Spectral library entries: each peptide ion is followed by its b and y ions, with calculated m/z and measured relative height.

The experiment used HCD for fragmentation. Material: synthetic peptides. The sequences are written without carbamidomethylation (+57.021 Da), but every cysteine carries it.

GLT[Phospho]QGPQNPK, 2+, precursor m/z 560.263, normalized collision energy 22
171.113(15%) = b2, 244.166(48%) = y2, 352.127(26%) = b3, 358.208(18%) = y3, 475.211(10%) = y8^2+,
480.185(13%) = b4, 583.320(42%) = y5, 640.341(100%) = y6, 768.400(23%) = y7, 876.361(12%) = b8

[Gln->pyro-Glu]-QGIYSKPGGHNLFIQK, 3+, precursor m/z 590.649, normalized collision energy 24
147.113(24%) = y1, 169.061(2%) = b2, 275.171(9%) = y2, 282.145(7%) = b3, 379.198(3%) = b7^2+,
381.729(1%) = y6^2+, 388.255(6%) = y3, 445.208(13%) = b4, 450.259(8%) = y7^2+, 478.769(3%) = y8^2+,
504.749(33%) = b10^2+, 507.280(3%) = y9^2+, 532.240(16%) = b5, 535.324(18%) = y4, 555.806(88%) = y10^2+,
561.770(39%) = b11^2+, 618.312(28%) = b12^2+, 619.854(47%) = y11^2+, 648.408(14%) = y5, 660.335(2%) = b6,
663.370(100%) = y12^2+, 691.846(23%) = b13^2+, 744.902(45%) = y13^2+, 748.388(16%) = b14^2+, 757.388(3%) = b7,
762.451(22%) = y6, 812.418(16%) = b15^2+, 871.431(3%) = b9, 1008.490(1%) = b10, 1110.605(5%) = y10

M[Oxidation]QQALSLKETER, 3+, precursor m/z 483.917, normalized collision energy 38
175.119(34%) = y1, 276.101(11%) = b2, 304.162(7%) = y2, 331.677(23%) = y5^2+, 388.219(8%) = y6^2+,
404.160(9%) = b3, 405.209(42%) = y3, 431.735(34%) = y7^2+, 475.197(8%) = b4, 488.277(18%) = y8^2+,
523.796(22%) = y9^2+, 534.252(100%) = y4, 587.825(4%) = y10^2+, 662.347(69%) = y5, 775.431(22%) = y6,
862.463(44%) = y7, 975.547(13%) = y8, 1046.584(8%) = y9

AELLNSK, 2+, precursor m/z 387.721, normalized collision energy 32
147.113(21%) = y1, 201.087(83%) = b2, 234.145(67%) = y2, 348.188(100%) = y3, 461.272(67%) = y4,
574.356(100%) = y5, 703.398(17%) = y6

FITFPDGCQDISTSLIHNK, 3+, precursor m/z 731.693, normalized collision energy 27
261.156(20%) = y2, 362.207(11%) = b3, 398.215(7%) = y3, 509.276(2%) = b4, 511.299(4%) = y4,
624.383(2%) = y5, 711.415(2%) = y6, 736.862(7%) = y13^2+, 794.375(3%) = y14^2+, 812.462(4%) = y7,
842.902(100%) = y15^2+, 899.495(11%) = y8, 916.436(18%) = y16^2+, 966.960(34%) = y17^2+, 1012.579(3%) = y9,
1023.502(2%) = y18^2+, 1127.605(3%) = y10, 1181.493(1%) = b10, 1255.664(1%) = y11

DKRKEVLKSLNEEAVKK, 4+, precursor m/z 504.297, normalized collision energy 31
147.113(90%) = y1, 223.160(10%) = y4^2+, 264.666(10%) = b4^2+, 275.208(50%) = y2, 329.188(20%) = b5^2+,
352.203(10%) = y6^2+, 374.276(30%) = y3, 378.722(30%) = b6^2+, 409.224(10%) = y7^2+, 435.264(30%) = b7^2+,
445.313(100%) = y4, 480.944(40%) = b12^3+, 496.287(20%) = y13^3+, 499.311(30%) = b8^2+, 509.282(30%) = y9^2+,
523.958(40%) = b13^3+, 542.827(20%) = b9^2+, 547.637(20%) = b14^3+, 573.330(20%) = y10^2+, 574.356(50%) = y5,
591.019(20%) = y15^3+, 599.369(40%) = b10^2+, 629.872(10%) = y11^2+, 656.391(20%) = b11^2+, 703.398(30%) = y6,
720.912(30%) = b12^2+, 785.433(20%) = b13^2+, 820.952(40%) = b14^2+, 870.486(40%) = b15^2+

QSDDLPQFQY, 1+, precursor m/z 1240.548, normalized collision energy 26
446.152(2%) = b4, 457.208(7%) = y3, 559.236(5%) = b5, 656.289(2%) = b6, 682.320(100%) = y5,
784.347(4%) = b7, 795.404(5%) = y6, 1059.474(9%) = b9

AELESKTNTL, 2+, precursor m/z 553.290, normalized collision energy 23
132.102(10%) = y1, 201.087(91%) = b2, 233.150(11%) = y2, 314.171(28%) = b3, 437.219(2%) = b8^2+,
443.214(18%) = b4, 448.240(2%) = y4, 453.251(55%) = y8^2+, 487.743(17%) = b9^2+, 517.772(5%) = y9^2+,
530.246(5%) = b5, 576.335(8%) = y5, 658.341(1%) = b6, 663.367(60%) = y6, 759.388(3%) = b7,
792.410(71%) = y7, 873.431(11%) = b8, 905.494(100%) = y8, 974.479(15%) = b9

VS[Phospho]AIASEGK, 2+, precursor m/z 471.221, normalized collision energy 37
147.113(12%) = y1, 204.134(72%) = y2, 267.074(5%) = b2, 302.669(3%) = y6^2+, 333.177(28%) = y3,
338.111(1%) = b3, 420.209(74%) = y4, 491.246(100%) = y5, 604.330(24%) = y6, 675.367(10%) = y7,
842.366(2%) = y8

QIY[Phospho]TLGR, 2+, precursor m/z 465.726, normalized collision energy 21
175.119(9%) = y1, 232.140(67%) = y2, 242.150(13%) = b2, 345.155(7%) = y5^2+, 345.224(29%) = y3,
401.697(9%) = y6^2+, 446.272(35%) = y4, 485.180(1%) = b3, 689.302(100%) = y5, 802.386(6%) = y6

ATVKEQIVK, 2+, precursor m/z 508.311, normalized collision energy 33
147.113(72%) = y1, 173.092(31%) = b2, 246.181(40%) = y2, 329.182(6%) = b6^2+, 359.265(7%) = y3,
372.734(28%) = y6^2+, 400.255(4%) = b4, 422.269(26%) = y7^2+, 472.792(33%) = y8^2+, 487.324(13%) = y4,
529.298(12%) = b5, 616.366(58%) = y5, 657.357(66%) = b6, 744.461(100%) = y6, 770.441(39%) = b7,
843.530(48%) = y7, 869.509(9%) = b8, 944.578(6%) = y8

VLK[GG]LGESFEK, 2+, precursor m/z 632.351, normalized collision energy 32
147.113(10%) = y1, 213.160(12%) = b2, 276.155(8%) = y2, 423.224(6%) = y3, 455.298(34%) = b3,
510.256(18%) = y4, 526.275(29%) = y8^2+, 568.382(7%) = b4, 582.817(26%) = y9^2+, 639.298(6%) = y5,
696.320(80%) = y6, 754.446(1%) = b6, 809.404(100%) = y7, 841.478(1%) = b7, 1051.542(70%) = y8,
1117.589(1%) = b9, 1164.626(7%) = y9